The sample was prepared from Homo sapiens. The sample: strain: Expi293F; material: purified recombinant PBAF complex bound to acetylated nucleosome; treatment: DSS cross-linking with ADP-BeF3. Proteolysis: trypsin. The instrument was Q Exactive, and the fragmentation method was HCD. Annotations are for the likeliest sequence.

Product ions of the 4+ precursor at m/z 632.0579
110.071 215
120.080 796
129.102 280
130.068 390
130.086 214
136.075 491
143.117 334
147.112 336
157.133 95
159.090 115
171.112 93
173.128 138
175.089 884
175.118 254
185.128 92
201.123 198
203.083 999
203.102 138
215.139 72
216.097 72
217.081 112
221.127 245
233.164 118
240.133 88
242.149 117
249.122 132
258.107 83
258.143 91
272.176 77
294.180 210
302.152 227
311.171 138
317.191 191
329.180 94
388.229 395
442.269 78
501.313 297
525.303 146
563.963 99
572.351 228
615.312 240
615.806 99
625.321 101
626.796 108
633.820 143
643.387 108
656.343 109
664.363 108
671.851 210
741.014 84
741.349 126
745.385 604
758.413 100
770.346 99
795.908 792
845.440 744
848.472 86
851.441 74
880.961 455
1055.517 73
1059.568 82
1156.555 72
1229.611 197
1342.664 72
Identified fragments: {"y1": 175.118, "y3": 317.191, "y4": 388.229, "y5": 501.313, "y6": 572.351, "y7": 643.387, "y8": 758.413, "y15^2": 770.346, "b1": 171.112, "b2": 258.143, "b3": 329.180, "b4": 442.269, "b7": 745.385, "b2-H2O": 240.133, "b3-H2O": 311.171, "b5-H2O": 525.303, "b6-H2O": 656.343, "a1": 143.117, "int(DAA)": 258.107, "imm Y": 136.075}
Likeliest peptide: (cam)-LSAITMALQYGSESEEDAALAAAR
Est. probability: 85%
Mods: carbamidomethylation on the N-terminus
Calculated monoisotopic mass: 2524.2115 Da
Intensity explained: 28%
Bond coverage: 13 of 23